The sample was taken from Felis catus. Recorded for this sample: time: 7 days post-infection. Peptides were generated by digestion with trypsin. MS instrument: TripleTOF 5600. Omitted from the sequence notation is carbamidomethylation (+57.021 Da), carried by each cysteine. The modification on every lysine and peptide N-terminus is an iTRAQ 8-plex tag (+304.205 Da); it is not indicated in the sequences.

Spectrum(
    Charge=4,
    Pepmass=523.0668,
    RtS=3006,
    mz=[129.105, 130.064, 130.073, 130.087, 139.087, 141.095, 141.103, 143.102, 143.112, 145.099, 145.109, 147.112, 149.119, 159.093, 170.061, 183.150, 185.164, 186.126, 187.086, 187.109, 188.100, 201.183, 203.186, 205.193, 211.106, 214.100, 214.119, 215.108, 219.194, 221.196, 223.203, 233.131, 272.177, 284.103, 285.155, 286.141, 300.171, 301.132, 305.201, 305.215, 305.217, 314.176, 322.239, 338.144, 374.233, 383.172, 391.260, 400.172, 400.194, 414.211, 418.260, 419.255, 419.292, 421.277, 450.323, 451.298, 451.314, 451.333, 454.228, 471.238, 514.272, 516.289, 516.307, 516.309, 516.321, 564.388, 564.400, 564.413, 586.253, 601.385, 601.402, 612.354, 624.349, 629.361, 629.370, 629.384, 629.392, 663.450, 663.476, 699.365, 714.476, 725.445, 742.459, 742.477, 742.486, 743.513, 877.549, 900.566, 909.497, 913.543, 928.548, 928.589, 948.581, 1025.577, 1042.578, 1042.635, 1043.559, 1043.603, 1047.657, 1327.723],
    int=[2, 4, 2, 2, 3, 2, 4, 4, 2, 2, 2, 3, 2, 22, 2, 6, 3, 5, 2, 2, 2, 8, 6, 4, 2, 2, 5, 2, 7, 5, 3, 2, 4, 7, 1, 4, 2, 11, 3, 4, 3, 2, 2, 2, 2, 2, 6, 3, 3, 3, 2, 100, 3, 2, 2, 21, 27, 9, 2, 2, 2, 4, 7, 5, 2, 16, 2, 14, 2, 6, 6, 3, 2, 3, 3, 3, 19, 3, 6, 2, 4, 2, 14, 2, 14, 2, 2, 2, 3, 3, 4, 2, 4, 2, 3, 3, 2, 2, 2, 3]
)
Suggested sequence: NPILWNVADVVIK [almost certain, 99%]
Formula: C84[13C]14H161N23[15N]2O24
Theoretical neutral mass: 2088.2557 Da
Bonds covered: 12 of 12
Species: Felis catus
Measured neutral mass: 2088.238 Da
Order not fixed by the main ion series: none
Labelled peaks:
| m/z | ion |
|---|---|
| 451.314 | y(1) |
| 564.400 | y(2) |
| 663.476 | y(3) |
| 877.549 | y(5) |
| 948.581 | y(6) |
| 1047.657 | y(7) |
| 419.255 | b(1) |
| 516.309 | b(2) |
| 629.392 | b(3) |
| 742.477 | b(4) |
| 928.548 | b(5) |
| 1042.578 | b(6) |
| 1327.723 | b(9) |
| 612.354 | b(3)-NH3 |
| 725.445 | b(4)-NH3 |
| 1025.577 | b(6)-NH3 |
| 391.260 | a(1) |
| 601.402 | a(3) |
| 714.476 | a(4) |
| 285.155 | int NVA |
| 286.141 | int VAD |
| 400.194 | int WNV |
| 414.211 | int LWN |
| 624.349 | int PILWN |
| 159.093 | immonium W |